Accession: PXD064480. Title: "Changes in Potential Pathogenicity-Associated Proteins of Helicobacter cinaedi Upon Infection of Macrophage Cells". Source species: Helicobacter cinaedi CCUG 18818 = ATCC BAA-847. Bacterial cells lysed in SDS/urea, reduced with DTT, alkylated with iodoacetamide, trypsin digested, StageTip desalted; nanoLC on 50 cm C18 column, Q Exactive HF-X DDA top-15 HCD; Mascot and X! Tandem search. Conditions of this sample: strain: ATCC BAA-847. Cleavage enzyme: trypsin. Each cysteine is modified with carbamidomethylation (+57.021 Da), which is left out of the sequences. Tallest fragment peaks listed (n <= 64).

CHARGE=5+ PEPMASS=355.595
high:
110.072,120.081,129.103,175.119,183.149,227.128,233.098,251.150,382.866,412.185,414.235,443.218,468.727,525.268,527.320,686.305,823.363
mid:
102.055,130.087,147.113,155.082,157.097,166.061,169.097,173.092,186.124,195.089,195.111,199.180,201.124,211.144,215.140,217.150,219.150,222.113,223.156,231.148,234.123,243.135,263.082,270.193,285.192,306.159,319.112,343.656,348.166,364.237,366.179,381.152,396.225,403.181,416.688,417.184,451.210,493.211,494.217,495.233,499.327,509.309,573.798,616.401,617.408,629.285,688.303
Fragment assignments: y(7)++ = 412.185, y(6) = 686.305, imm(H) = 110.072, internal GV-CO = 129.103, internal PL-CO = 183.149, y(10)+++ = 382.866, b(5) = 527.320, b(4) = 414.235, y(8)++ = 468.727, y(1) = 175.119, y(7) = 823.363, y(9)++ = 525.268, y(3) = 443.218, internal LH = 251.150, y(6)++ = 343.656, internal PL = 211.144, y(2) = 306.159, imm(E) = 102.055, y(5) = 629.285, b(3) = 285.192, b(5)-H2O = 509.309, b(4)-H2O = 396.225, b(2) = 186.124, y(3)++ = 222.113, a(5) = 499.327, internal HG = 195.089, internal HGGE = 381.152, y(10)++ = 573.798, internal LLH = 364.237, internal LH-CO = 223.156, y(7)-H2O++ = 403.181, internal LT = 215.140, b(2)-NH3 = 169.097, internal EL = 243.135, internal GV = 157.097
Call: KGVELTPLLHGGEHMR (confidence 0.99)
Mods: none
Formula: C77H128N24O22S
Monoisotopic mass: 1772.9356 Da
Matched intensity: 68%
Bond coverage: 13 of 15
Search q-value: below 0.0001
Neutral mass: 1772.939 Da